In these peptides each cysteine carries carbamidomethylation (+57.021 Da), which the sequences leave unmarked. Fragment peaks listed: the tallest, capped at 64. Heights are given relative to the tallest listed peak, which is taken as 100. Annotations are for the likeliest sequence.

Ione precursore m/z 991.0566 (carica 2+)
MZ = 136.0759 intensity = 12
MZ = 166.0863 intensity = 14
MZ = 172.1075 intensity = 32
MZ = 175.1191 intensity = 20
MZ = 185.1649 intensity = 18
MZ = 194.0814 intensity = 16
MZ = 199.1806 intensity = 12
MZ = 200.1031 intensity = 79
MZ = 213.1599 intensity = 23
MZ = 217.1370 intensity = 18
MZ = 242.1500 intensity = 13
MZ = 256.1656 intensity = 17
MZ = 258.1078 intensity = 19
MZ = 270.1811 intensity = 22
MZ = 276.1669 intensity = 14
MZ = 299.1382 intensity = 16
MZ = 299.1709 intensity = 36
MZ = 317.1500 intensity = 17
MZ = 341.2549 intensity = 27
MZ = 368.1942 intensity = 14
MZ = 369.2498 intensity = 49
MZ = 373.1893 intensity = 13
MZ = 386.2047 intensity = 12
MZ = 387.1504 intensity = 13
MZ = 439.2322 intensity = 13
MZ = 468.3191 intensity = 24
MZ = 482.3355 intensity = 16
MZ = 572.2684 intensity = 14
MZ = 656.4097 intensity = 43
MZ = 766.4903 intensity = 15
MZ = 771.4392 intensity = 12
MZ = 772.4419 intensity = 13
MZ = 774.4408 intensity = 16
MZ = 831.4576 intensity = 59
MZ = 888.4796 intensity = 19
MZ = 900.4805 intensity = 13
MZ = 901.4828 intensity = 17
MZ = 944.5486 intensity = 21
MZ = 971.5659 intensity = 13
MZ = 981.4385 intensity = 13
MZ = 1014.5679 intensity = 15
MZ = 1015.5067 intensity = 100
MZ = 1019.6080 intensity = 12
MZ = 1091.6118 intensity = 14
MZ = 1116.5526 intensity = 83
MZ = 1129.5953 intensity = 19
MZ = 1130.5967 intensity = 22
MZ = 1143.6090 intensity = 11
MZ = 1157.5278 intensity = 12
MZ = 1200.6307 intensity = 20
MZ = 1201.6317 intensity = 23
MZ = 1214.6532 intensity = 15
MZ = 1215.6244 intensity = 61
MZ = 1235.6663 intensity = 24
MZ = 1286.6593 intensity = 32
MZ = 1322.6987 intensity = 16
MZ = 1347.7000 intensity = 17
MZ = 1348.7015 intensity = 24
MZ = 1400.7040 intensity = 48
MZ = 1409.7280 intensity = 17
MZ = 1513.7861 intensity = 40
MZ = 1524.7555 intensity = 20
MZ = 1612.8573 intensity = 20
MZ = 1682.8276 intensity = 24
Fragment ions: y1 = 175.1191, y9 = 1015.5067, y10 = 1116.5526, y11 = 1215.6244, y12 = 1286.6593, y13 = 1400.7040, y14 = 1513.7861, y15 = 1612.8573, b2 = 213.1599, b3 = 270.1811, b4 = 369.2498, b5 = 468.3191, b8 = 766.4903, a2 = 185.1649, a4 = 341.2549, int(VGV) = 256.1656, int(LNA) = 299.1709, int(NAVT) = 386.2047
Sequence: LVGVVLNAVTPGEVESLER
Probability correct: 0.99
Alternatives: none found
Modifications: none | Molecular formula: C87H149N23O29 | Explained intensity: 42% | Bonds covered: 10 of 18 | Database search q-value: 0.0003

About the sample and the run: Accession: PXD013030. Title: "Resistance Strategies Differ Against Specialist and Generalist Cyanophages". Conditions of this sample: organism: Synechococcus; treatment: cyanophage infection. Enzyme used for proteolysis: trypsin. Acquired on Q Exactive with HCD.